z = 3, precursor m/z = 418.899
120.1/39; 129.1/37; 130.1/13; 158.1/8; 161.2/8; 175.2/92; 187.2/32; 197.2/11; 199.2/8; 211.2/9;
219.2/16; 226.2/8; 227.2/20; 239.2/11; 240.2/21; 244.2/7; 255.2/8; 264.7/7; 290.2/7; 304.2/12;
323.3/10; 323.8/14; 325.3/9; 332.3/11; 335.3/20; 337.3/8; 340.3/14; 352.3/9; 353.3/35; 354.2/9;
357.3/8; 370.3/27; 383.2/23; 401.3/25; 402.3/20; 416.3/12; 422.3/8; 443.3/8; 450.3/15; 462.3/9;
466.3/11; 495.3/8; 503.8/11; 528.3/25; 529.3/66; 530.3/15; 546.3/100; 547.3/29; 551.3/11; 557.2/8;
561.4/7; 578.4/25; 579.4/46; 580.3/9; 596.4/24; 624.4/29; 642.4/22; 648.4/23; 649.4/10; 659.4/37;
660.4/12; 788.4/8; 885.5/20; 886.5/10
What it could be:
* QKLPEIQNER (0.99)
PTMs: none | Formula: C53H91N17O18 | Intensity explained: 56% | From protein: Geranylgeranyl reductase (Nmar_1514, A9A4V6) | Organism: Nitrosopumilus maritimus
Fragment matches: 129.1 is b2++, 158.1 is y1-NH3, 175.2 is y1, 240.2 is b2-NH3, 304.2 is y2, 352.3 is b3-H2O, 353.3 is b3-NH3, 354.2 is b3-NH3 13C, 370.3 is b3, 401.3 is y3-NH3, 443.3 is y7++, 450.3 is b4-NH3, 528.3 is y4-H2O, 529.3 is y4-NH3, 530.3 is y4-NH3 13C, 546.3 is y4, 547.3 is y4 13C, 578.4 is b5-H2O, 596.4 is b5, 642.4 is y5-NH3, 659.4 is y5, 660.4 is y5 13C, 788.4 is y6, 885.5 is y7, 886.5 is y7 13C

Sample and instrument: The sample was obtained from Nitrosopumilus maritimus SCM1. Experimental condition: strain: SCM1; material: whole cells; medium: trace metal clean medium with 1 mM ammonia. Protease: trypsin. What were the spectra measured on? Orbitrap Fusion. Expect fragment mass errors of up to 0.5 m/z.